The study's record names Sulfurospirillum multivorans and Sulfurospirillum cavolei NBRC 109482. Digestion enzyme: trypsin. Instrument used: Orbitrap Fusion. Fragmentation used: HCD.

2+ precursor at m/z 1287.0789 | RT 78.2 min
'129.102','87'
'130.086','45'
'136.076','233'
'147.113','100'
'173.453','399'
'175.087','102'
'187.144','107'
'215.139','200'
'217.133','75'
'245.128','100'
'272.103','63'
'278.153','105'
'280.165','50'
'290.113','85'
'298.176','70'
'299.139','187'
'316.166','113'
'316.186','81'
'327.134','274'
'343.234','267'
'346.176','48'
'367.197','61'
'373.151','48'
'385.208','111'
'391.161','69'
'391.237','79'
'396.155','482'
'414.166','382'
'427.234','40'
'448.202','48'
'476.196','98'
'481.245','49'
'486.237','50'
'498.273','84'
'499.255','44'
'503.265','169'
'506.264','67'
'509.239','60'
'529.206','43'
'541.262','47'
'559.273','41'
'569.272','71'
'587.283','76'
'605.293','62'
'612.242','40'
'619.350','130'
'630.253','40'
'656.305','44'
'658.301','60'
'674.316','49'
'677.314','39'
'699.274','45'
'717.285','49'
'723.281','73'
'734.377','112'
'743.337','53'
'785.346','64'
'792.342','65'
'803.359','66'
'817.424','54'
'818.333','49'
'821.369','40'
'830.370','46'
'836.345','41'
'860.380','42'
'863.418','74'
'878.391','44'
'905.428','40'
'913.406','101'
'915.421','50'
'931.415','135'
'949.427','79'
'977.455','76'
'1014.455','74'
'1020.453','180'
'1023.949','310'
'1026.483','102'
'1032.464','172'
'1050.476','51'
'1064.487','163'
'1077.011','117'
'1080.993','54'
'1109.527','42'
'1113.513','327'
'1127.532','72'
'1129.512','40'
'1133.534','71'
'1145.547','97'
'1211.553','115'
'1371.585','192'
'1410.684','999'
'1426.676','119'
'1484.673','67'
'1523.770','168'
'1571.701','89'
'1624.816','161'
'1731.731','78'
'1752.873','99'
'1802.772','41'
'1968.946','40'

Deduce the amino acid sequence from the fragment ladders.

The precursor sits at m/z 1287.0789 with charge 2+, so the neutral mass is 2572.143 Da.

Beginning at water plus a proton (19.018), read the y ions from the C-terminus:
y1 147.113: +128.095 = K
y3 343.234: +196.121 = a gap that may be P + V (this step gives no order)
y4 503.265: +160.031 = C(+57.02)
y 817.424: +314.159 = a gap that may be K + W (this step gives no order)
y 977.455: +160.031 = C(+57.02)
y 1064.487: +87.032 = S
y 1211.553: +147.066 = F
y 1371.585: +160.032 = C(+57.02)
y 1484.673: +113.088 = L/I
y 1571.701: +87.028 = S
y 1731.731: +160.030 = C(+57.02)
y 1802.772: +71.041 = A
MH+ - last y ion: 770.38 = a gap, not read here

We read the b series from the N-terminus, starting from a proton (1.007):
b2 327.134: +326.127 = possibly Y + Y
b3 414.166: +87.032 = S

Across the two ladders, b 414.166 to the complement of y 1802.772: 357.22 = a gap, not read here

Partial sequence: [326.127]S[357.22]AC(cam)SLC(cam)FSC(cam)[314.159]C(cam)[196.121]K. L = Leu or Ile.

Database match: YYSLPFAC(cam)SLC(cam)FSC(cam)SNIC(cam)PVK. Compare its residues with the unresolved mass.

YY accounts for the 326.127 gap (calc. 326.127).
LPF accounts for the 357.22 gap (calc. 357.205).
SNI accounts for the 314.159 gap (calc. 314.159).
PV accounts for the 196.121 gap (calc. 196.121).
Its calculated mass is 2572.126 Da, and the precursor gives 2572.143.

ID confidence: highly likely
Marked peaks:
b3-18 396.16
b3 414.17
y17^2+ 1023.95
b2 327.13
y3 343.23
immonium Y 136.08
y11 1371.59
a2 299.14
y4 503.27
y9 1064.49
y10 1211.55
int PFA 316.17
y1 147.11
int PFAC(cam) 476.20
y13 1571.70
y1-18 129.10
y14 1731.73
y8 977.46
int SLP 298.18
y12 1484.67
b4-18 509.24
y7 817.42
y4-17 486.24
int SLP-18 280.17
y1-17 130.09
y15 1802.77